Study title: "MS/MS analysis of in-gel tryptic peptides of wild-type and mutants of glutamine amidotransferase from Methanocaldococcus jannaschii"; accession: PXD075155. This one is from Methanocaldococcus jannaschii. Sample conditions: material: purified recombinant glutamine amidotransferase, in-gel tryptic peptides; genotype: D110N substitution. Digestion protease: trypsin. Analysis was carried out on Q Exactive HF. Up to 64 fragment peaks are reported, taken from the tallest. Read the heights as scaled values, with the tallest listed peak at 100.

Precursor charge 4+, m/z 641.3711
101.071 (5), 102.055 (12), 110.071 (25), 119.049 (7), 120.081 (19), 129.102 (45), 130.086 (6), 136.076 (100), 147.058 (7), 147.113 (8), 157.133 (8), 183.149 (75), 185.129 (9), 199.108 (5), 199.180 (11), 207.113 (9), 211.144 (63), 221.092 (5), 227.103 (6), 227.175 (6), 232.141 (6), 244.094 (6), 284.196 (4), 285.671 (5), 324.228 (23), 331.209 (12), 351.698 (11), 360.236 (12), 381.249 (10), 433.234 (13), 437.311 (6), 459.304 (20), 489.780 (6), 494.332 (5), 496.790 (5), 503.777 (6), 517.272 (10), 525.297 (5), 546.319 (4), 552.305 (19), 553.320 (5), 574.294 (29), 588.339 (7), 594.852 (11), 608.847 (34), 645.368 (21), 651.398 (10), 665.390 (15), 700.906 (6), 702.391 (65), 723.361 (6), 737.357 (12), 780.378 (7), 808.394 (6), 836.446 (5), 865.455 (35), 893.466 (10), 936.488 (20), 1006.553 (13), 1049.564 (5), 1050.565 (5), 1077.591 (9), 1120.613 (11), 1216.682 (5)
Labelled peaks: immonium Q (101.071); immonium E (102.055); immonium H (110.071); immonium Y (136.076); y(2)+ (232.141); internal-GGE (244.094); internal-ILG (284.196); internal-LPI (324.228); y(3)+ (331.209); internal-PILG (381.249); internal-LPIL (437.311); internal-PILGI (494.332); y(5)+ (517.272); y(6)+ (574.294); y(7)+ (737.357); y(8)+ (808.394)
Rank 1: AKLPILGICLGHQLIALAYGGEVGR
Confidence in the match: likely